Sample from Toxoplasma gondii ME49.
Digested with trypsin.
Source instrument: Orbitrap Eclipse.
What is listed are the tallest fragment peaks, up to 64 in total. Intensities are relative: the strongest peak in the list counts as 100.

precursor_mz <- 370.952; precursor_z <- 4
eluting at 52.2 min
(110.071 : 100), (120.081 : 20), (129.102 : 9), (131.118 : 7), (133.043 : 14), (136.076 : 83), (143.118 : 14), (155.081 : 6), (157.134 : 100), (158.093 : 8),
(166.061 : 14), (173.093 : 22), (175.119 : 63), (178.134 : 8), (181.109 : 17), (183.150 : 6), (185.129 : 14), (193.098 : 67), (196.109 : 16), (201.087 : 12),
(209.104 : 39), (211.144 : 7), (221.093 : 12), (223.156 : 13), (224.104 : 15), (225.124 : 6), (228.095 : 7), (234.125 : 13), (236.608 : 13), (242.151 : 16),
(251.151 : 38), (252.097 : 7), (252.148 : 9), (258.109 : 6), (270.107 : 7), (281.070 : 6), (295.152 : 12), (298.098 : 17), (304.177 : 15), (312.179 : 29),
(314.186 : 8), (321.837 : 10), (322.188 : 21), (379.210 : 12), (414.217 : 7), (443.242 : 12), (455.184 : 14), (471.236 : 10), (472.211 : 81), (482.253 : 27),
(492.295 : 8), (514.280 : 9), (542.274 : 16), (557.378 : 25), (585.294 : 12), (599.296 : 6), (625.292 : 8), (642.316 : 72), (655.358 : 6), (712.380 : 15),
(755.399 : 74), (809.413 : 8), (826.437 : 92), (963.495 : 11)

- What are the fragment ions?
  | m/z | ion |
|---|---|
| 175.119 | y1 +R |
| 312.179 | y2 +H |
| 472.211 | y3 +C[Carbamidomethyl] |
| 236.608 | y3^2 |
| 585.294 | y4 +I |
| 642.316 | y5 +G |
| 755.399 | y6 +L |
| 826.437 | y7 +A |
| 963.495 | y8 +H |
| 482.253 | y8^2 |
| 321.837 | y8^3 |
| 185.129 | b2 +AL |
| 242.151 | b3 +G |
| 655.358 | b6 +YLH |
| 158.093 | y1-17 |
| 295.152 | y2-17 |
| 455.184 | y3-17 |
| 228.095 | y3-17^2 |
| 625.292 | y5-17 |
| 809.413 | y7-17 |
| 157.134 | a2 |
| 181.109 | HA-28 internal |
| 193.098 | GY-28 internal |
| 209.104 | HA internal |
| 221.093 | GY internal |
| 223.156 | LH-28 internal |
| 251.151 | LH internal |
| 298.098 | C[Carbamidomethyl]H internal |
| 322.188 | LHA internal |
| 379.210 | HALG internal |
| 414.217 | YLH internal |
| 471.236 | GYLH internal |
| 110.071 | immonium H |
| 133.043 | immonium C(cam) |
| 136.076 | immonium Y |

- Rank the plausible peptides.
  ALGYLHALGIC[Carbamidomethyl]HR, probability 0.99

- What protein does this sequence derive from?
  Cell-cycle-associated protein kinase GSK, putative (TGME49_265330, A0A125YY77), residues 163 to 175.

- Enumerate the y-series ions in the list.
  y1, y2, y3, y4, y5, y6, y7 and y8.